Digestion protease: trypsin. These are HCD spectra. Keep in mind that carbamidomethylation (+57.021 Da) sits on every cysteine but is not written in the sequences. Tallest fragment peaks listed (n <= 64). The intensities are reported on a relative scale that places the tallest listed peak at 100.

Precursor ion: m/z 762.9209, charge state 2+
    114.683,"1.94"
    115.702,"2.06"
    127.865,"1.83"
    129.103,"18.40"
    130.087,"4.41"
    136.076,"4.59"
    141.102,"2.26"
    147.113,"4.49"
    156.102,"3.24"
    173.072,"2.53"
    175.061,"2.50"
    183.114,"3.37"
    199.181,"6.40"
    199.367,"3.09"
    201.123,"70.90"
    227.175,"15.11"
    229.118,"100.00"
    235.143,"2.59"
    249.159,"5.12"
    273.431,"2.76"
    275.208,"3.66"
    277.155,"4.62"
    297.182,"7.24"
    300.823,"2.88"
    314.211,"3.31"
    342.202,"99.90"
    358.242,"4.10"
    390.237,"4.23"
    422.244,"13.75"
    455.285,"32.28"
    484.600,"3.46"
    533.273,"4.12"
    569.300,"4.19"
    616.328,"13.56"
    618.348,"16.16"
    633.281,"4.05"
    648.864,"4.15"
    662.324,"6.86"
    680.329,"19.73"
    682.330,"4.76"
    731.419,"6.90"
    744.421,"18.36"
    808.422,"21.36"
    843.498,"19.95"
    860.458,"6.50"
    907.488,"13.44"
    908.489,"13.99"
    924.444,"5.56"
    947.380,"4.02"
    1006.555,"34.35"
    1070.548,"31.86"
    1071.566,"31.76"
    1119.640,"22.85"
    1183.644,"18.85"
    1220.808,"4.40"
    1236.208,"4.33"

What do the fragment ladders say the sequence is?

Since the precursor at m/z 762.9209 has charge 2+, its neutral mass is 1523.827 Da.

y series (read from the C-terminus; start 19.018, water plus a proton):
y1 147.113: +128.095 = K
y2 275.208: +128.095 = K
y3 422.244: +147.036 = M(+15.99)
y5 680.329: +258.085 = maybe E + E
y6 808.422: +128.093 = K
y7 907.488: +99.066 = V
y8 1070.548: +163.060 = Y
y9 1183.644: +113.096 = L/I
Going from the last y ion to the whole peptide (MH+): 341.19 = a gap that this step does not resolve

In the b series, reading runs from the N-terminus and begins at a proton (1.007):
b2 229.118: +228.111 = a gap that fits D + L/I, or E + V, or M + P (order open)
b3 342.202: +113.084 = L/I
b4 455.285: +113.083 = L/I
b5 618.348: +163.063 = Y

These steps get as far as [228.111 Da]LLYVK[258.085 Da]M(+15.99)KK, leaving the gaps open. Leu and Ile weigh the same, so both are written L.

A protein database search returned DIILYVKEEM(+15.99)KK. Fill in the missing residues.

The gap of 228.111 is DI, calculated 228.111.
The gap of 258.085 is EE, calculated 258.085.
Its calculated mass is 1523.827 Da, and the precursor gives 1523.827.

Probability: 99%
Fragment annotation:
- y1-H2O, 129.103
- y1-NH3, 130.087
- immonium Y, 136.076
- y1, 147.113
- int II-CO, 199.181
- a2, 201.123
- int II, 227.175
- b2, 229.118
- int LY-CO, 249.159
- y2, 275.208
- int LY, 277.155
- a3, 314.211
- b3, 342.202
- y3-CH4SO, 358.242
- int ILY, 390.237
- y3, 422.244
- b4, 455.285
- y4-H2O, 533.273
- y5-CH4SO, 616.328
- b5, 618.348
- y10 2+, 648.864
- y5-H2O, 662.324
- y5, 680.329
- y6-CH4SO, 744.421
- y6, 808.422
- y7-CH4SO, 843.498
- y7, 907.488
- y7 M+1, 908.489
- y8-CH4SO, 1006.555
- y8, 1070.548
- y9-CH4SO, 1119.640
- y9, 1183.644